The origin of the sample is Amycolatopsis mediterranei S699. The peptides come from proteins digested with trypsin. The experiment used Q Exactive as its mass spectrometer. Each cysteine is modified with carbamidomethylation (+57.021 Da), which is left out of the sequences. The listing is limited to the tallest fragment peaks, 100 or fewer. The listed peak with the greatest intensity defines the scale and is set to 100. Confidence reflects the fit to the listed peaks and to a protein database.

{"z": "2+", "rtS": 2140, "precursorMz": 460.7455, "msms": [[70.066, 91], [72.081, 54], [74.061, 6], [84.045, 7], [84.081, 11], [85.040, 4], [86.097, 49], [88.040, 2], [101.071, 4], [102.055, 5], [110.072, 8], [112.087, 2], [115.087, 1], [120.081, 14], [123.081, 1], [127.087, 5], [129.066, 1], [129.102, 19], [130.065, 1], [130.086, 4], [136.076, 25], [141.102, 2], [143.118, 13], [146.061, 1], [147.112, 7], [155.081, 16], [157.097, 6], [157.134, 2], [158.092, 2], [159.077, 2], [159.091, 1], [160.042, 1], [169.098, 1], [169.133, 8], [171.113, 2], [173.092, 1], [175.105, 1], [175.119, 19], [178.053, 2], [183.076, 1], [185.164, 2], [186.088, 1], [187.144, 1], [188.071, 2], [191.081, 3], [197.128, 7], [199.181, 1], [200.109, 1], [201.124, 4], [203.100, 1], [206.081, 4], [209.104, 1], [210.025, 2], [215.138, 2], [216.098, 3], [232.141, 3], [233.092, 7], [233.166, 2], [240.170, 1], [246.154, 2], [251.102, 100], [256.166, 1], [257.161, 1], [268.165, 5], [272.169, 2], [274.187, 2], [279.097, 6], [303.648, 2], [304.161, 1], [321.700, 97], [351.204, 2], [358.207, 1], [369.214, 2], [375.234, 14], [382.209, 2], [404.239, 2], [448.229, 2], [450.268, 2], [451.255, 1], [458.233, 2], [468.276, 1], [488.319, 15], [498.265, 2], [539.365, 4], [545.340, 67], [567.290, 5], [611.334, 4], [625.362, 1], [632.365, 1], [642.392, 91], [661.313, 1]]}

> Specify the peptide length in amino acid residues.
The peptide is 8 residues long.

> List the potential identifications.
#1 DYPGLTVR: 99%

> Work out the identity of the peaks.
- P immonium, 70.066
- V immonium, 72.081
- T immonium, 74.061
- L/I immonium, 86.097
- a1, 88.040
- R-NH3 immonium, 112.087
- internal PG-CO, 127.087
- Y immonium, 136.076
- internal GL-CO, 143.118
- internal PG, 155.081
- y1-NH3, 158.092
- internal GL, 171.113
- y1, 175.119
- internal LT-CO, 187.144
- internal LT-H2O, 197.128
- internal TV, 201.124
- internal LT, 215.138
- a2, 251.102
- y2-NH3, 257.161
- internal PGL, 268.165
- y2, 274.187
- b2, 279.097
- y6^2+, 321.700
- y3-NH3, 358.207
- internal PGLT, 369.214
- y3, 375.234
- y4, 488.319
- y5, 545.340
- y6-NH3, 625.362
- y6, 642.392

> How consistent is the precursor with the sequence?
The deviation from the calculated m/z of 460.7454 is +0.1 ppm.